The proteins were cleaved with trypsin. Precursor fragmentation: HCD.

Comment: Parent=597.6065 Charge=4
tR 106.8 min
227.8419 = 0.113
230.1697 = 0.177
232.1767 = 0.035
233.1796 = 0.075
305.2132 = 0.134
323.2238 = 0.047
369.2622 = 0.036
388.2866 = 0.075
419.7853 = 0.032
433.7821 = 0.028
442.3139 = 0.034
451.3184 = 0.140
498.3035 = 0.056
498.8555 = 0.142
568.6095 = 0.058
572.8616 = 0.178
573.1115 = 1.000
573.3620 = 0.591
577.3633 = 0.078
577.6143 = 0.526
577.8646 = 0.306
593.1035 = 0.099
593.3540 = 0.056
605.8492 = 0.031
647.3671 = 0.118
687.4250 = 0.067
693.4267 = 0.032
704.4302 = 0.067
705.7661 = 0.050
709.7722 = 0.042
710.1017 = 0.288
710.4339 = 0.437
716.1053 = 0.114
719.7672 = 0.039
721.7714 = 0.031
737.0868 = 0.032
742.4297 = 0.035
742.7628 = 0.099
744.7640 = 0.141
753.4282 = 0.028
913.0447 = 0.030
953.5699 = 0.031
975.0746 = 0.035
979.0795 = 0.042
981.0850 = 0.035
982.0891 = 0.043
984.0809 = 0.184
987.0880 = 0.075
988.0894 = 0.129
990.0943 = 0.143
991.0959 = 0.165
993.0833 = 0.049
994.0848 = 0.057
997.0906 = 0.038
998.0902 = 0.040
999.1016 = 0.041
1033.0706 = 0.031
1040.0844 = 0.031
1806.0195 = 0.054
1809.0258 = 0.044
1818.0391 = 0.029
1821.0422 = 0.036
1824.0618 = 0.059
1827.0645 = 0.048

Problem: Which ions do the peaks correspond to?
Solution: y1+ +K(tmtpro) (451.3184); y2++ +K(tmtpro) (442.3139); y3++ +L (498.8555); b1++ +(tmtpro)-K(tmtpro) (369.2622); b2++ +E (433.7821); b3++ +E (498.3035); b6++ +GTG (605.8492); b7-H3PO4++ (647.3671); prec-H3PO4++++ (573.1115); prec-H2O++++ (593.1035); prec-NH3++++ (593.3540); cleaved tag (305.2132); prec-H3PO4++++ isotope (573.3620)

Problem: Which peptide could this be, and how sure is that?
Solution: (tmtpro)-K(tmtpro)EEGTGT(ph)LK(tmtpro)K(tmtpro) [high, 85%] / (tmtpro)-K(tmtpro)EEGT(ph)GTLK(tmtpro)K(tmtpro) [very low, 15%]
Localization is not certain.

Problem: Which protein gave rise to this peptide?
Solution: Talin-2 (TLN2, Q9Y4G6), residues 140 to 149.

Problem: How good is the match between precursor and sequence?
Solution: We calculate m/z 597.6068, so the error is -0.4 ppm.

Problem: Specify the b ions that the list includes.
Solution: b1, b2, b3 and b6.

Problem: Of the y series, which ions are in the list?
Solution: y1, y2 and y3.